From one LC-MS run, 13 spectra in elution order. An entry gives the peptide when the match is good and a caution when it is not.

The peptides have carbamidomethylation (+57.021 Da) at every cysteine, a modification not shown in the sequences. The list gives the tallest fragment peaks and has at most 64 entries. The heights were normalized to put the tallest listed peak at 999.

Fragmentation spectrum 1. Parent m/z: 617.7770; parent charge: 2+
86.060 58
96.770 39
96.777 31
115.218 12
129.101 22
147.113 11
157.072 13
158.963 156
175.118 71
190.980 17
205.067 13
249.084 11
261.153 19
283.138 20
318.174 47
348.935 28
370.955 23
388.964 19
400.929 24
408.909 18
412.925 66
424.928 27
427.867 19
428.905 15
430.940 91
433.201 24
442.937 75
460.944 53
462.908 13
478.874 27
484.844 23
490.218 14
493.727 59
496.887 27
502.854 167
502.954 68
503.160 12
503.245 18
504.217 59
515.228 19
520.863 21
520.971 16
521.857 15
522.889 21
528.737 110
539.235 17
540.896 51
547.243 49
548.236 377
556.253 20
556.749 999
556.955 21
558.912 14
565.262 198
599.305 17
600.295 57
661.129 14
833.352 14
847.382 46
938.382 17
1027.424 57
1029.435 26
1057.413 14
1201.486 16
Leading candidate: no confident match

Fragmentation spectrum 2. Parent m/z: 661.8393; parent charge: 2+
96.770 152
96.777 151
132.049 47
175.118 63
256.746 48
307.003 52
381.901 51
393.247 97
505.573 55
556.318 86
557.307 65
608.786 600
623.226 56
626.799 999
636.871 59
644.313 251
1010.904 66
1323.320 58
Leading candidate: unassigned

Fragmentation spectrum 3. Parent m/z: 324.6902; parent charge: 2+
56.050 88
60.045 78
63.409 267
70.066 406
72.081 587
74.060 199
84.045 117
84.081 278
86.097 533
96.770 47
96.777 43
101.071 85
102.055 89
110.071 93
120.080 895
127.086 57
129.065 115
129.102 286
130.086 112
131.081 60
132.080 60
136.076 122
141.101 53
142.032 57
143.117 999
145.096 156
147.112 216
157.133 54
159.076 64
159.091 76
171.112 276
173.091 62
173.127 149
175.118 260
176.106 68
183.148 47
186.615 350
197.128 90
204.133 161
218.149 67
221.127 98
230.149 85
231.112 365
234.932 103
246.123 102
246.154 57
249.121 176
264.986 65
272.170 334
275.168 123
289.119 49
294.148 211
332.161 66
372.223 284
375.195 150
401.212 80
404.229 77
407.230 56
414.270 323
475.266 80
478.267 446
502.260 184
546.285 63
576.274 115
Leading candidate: no peptide assigned

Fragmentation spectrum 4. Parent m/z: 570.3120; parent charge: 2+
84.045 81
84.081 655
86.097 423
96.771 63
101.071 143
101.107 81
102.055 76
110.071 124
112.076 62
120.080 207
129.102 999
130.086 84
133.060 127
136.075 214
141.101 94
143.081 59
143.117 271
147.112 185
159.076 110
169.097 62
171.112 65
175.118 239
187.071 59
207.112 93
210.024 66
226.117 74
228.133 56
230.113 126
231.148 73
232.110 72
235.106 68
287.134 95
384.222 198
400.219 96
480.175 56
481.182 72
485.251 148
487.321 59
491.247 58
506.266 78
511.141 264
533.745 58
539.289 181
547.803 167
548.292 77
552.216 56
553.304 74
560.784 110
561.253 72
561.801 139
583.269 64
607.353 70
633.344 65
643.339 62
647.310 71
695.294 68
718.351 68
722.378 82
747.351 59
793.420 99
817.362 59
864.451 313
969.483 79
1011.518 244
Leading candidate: not identified

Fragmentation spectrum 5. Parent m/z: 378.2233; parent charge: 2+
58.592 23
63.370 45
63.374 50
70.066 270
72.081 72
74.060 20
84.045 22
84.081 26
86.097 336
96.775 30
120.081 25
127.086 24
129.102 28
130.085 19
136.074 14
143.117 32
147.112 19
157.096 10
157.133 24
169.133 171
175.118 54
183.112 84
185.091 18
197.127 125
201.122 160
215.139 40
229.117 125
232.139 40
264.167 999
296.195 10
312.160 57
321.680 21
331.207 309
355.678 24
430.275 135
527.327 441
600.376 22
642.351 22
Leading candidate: LDPVVGR
Certainty: fairly high
Molecular formula: C33H58N10O10
Residues the ladder does not order: none
Ion assignments: {"immonium P": 70.066, "immonium V": 72.081, "immonium L/I": 86.097, "internal-VG-CO": 129.102, "internal-VG": 157.096, "internal-PV-CO": 169.133, "y1": 175.118, "internal-PV": 197.127, "a2": 201.122, "b2": 229.117, "y2": 232.139, "y5^2+": 264.167, "internal-PVV": 296.195, "y6^2+": 321.680, "y3": 331.207, "y4": 430.275, "y5": 527.327, "y6": 642.351}

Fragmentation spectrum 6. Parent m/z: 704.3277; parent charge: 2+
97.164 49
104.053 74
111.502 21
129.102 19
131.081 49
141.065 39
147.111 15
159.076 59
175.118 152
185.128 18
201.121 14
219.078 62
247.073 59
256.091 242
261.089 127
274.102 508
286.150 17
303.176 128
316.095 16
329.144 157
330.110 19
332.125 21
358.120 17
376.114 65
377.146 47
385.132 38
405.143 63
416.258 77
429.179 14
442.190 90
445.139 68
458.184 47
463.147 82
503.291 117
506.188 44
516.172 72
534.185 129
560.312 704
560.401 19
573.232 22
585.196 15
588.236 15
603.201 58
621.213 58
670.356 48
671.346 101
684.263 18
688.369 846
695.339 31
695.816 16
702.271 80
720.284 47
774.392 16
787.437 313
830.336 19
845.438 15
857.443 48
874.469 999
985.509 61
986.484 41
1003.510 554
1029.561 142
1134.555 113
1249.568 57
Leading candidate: no reliable match

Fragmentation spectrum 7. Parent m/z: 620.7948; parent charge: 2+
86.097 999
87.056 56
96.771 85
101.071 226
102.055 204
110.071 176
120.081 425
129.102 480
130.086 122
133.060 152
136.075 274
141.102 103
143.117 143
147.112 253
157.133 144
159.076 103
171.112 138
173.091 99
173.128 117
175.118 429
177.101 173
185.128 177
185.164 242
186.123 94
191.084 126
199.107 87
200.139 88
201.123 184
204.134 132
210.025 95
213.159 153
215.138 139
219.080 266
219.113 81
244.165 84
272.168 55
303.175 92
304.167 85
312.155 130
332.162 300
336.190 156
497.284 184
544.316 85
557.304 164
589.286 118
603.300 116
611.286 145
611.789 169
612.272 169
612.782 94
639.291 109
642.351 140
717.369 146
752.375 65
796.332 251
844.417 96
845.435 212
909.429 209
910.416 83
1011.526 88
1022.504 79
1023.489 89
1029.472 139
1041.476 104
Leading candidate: M[Oxidation]ALLTCM[Oxidation]VNR
Certainty: low
Ion assignments: {"immonium L/I": 86.097, "immonium N": 87.056, "y1": 175.118, "a2": 191.084, "b2": 219.080, "a3": 304.167, "b3": 332.162, "p-H2O^2+": 611.789, "p-NH3^2+": 612.272, "y6": 796.332, "y7": 909.429, "y8": 1022.504}

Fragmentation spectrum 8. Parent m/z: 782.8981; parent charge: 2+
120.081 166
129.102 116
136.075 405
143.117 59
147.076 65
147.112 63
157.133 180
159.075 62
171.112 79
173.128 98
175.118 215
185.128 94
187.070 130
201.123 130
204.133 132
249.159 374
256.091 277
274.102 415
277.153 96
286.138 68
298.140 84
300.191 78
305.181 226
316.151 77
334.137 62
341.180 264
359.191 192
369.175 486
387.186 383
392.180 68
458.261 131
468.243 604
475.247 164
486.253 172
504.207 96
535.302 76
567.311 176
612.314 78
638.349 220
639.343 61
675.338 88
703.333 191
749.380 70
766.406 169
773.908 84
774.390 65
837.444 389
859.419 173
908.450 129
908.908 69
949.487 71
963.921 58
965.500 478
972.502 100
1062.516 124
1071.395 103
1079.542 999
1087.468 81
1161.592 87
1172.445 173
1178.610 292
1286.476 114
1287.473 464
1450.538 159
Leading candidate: none found

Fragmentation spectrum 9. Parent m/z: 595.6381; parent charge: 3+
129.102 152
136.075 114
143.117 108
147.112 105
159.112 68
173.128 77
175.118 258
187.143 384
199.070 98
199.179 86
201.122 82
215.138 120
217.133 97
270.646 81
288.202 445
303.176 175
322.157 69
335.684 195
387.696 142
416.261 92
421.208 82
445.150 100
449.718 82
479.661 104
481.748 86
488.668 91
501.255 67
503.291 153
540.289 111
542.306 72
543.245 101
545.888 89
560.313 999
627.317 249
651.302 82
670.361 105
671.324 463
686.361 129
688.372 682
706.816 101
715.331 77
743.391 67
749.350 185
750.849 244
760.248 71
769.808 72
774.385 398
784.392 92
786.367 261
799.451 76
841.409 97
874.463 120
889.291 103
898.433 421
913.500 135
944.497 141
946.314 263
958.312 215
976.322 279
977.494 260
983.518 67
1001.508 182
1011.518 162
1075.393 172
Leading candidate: none found

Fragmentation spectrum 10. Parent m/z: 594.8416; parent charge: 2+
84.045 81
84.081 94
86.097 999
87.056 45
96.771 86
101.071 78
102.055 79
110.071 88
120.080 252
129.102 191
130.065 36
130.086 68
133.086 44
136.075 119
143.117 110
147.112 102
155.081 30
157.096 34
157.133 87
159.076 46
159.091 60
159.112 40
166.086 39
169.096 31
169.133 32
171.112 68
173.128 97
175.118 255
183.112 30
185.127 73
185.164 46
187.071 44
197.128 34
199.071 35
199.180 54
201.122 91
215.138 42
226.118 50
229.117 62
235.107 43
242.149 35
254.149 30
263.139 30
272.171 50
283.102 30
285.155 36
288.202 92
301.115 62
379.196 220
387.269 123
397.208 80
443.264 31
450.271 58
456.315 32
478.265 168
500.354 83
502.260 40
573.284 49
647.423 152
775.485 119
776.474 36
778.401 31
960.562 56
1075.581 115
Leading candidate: unknown

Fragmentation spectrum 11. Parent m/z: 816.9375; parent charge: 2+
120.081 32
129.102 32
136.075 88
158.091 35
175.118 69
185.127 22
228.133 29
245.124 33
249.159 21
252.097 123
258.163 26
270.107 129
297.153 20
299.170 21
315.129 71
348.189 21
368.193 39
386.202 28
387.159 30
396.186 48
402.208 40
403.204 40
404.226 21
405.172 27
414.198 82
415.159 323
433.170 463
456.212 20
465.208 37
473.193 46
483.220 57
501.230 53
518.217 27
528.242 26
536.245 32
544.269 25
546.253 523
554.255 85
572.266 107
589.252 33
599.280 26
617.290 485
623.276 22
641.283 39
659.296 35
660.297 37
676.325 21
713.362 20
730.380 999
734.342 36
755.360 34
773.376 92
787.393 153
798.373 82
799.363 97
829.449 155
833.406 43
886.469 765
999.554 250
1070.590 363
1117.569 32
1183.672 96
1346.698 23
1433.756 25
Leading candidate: unassigned

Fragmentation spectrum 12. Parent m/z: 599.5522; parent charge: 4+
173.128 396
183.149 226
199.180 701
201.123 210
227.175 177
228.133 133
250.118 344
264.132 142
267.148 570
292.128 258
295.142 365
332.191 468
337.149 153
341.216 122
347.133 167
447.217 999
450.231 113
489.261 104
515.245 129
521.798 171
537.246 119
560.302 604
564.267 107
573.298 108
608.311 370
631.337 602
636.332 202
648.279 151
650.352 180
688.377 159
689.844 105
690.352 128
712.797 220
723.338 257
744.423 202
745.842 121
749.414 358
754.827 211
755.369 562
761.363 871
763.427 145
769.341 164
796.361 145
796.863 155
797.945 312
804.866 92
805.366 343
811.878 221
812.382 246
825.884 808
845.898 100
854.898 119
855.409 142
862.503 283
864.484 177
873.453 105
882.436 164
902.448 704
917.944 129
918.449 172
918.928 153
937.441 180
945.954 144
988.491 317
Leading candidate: no reliable match

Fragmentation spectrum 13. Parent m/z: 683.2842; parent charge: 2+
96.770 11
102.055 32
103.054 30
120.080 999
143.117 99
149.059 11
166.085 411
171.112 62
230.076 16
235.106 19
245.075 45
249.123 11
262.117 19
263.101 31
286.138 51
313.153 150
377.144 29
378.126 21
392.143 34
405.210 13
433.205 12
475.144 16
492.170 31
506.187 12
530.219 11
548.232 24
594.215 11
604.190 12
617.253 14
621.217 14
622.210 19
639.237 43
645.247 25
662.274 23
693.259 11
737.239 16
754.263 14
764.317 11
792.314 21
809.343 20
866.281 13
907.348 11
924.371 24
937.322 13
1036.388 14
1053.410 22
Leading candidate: AVDFDNFDEFF
Certainty: high
Molecular formula: C65H80N12O21
Residues the ladder does not order: A1-V2
Ion assignments: {"immonium E": 102.055, "immonium F": 120.080, "a2": 143.117, "y1": 166.085, "b2": 171.112, "internal-DN": 230.076, "internal-DF-CO": 235.106, "internal-DE": 245.075, "internal-NF": 262.117, "internal-DF": 263.101, "b3": 286.138, "y2": 313.153, "internal-FDN": 377.144, "internal-DFD": 378.126, "internal-FDE": 392.143, "a4": 405.210, "b4": 433.205, "internal-DFDN": 492.170, "internal-NFDE": 506.187, "b5-H2O": 530.219, "b5": 548.232, "b6-NH3": 645.247, "b6": 662.274, "b7-NH3": 792.314, "b7": 809.343, "b8-NH3": 907.348, "b8": 924.371, "b9-NH3": 1036.388, "b9": 1053.410}

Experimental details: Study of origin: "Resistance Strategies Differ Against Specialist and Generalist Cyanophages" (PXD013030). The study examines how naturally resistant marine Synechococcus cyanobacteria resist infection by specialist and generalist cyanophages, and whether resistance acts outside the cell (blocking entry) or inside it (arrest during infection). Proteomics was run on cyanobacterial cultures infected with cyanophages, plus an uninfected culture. Sample details: organism: Synechococcus; treatment: cyanophage infection. The protease here was trypsin. Instrument used: Q Exactive. Fragmentation used: HCD.